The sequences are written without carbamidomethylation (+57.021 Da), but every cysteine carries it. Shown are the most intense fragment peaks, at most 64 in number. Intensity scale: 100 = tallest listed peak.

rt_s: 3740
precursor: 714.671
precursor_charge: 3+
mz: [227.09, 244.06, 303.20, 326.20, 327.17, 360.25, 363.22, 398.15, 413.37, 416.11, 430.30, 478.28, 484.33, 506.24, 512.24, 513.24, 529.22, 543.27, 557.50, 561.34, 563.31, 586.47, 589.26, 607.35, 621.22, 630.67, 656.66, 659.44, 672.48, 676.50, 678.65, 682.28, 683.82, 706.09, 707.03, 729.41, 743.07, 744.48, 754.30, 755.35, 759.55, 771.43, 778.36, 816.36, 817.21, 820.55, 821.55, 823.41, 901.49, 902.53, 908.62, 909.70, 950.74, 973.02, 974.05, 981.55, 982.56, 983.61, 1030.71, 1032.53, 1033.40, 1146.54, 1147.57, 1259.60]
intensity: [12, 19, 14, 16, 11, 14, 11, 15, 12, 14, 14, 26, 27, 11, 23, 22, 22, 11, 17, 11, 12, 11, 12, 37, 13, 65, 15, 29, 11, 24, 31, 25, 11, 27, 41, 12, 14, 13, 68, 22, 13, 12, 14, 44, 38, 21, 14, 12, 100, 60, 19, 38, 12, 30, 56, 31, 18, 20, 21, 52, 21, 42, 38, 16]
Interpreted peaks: y2 +PK = 244.06, y6 = 771.43, y8 +PL = 981.55, y14^2 = 816.36, b3 +VPE = 326.20, b4 +W = 512.24, b5 +F = 659.44, b9 = 1030.71, b14^2 = 820.55, a4 = 484.33, y10^2 or b11-H2O^2 = 621.22, y8 isotope = 982.56
Peptide matches:
1. VPEWFEGGQMPLHMQMPK | 99%
PTMs: none
Monoisotopic mass: 2140.9897 Da
Share of listed intensity explained: 18%
Backbone bonds with an ion: 8 of 17
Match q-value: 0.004
Protein: Large ribosomal subunit protein uL15 (rplO, U1GDN6)
Protein positions: 45-62
Precursor neutral mass: 2140.991 Da
Peptide ends: one end was not made by the enzyme
Order not shown by the fragments: V1-E3, E6-Q9, P11-L12, H13-M14, Q15-M16, P17-K18

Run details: Sample species: Cutibacterium granulosum DSM 20700. Digestion of the proteins employed trypsin. MS2 spectra: CID, acquired on Orbitrap Fusion Lumos. Low-resolution MS/MS; allow 0.5 m/z on fragment masses.